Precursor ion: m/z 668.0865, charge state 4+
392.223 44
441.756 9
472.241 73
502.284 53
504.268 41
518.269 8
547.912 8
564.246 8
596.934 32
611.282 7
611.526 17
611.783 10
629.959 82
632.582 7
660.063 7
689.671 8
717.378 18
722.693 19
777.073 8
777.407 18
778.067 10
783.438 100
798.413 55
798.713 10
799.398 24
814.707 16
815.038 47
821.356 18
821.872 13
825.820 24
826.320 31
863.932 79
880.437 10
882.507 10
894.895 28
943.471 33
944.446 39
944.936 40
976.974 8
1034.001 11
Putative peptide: LLAAHC(cam)FIQHQYLMPENVVEEK
Match probability: 60%
Precursor neutral mass: 2668.317 Da
Ion assignments: y8²⁺ at 472.241; y4 at 504.268; b17³⁺ at 689.671; y6 at 717.378; b18³⁺ at 722.693; b13²⁺ at 798.413; b14²⁺ at 863.932; y8 at 943.471; b16²⁺ at 976.974; b17²⁺ at 1034.001

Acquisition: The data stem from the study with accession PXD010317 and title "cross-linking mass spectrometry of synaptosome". The sample was sourced from Mus musculus. Sample conditions: run type: fraction series; strain: C57BL/6; material: cerebellum; extract: synaptosome fraction; treatment: DSSO cross-linking; fraction: SCX fraction 18. Protein digestion was performed with trypsin. The instrument in this experiment was LTQ Orbitrap Elite; ions were fragmented by CID.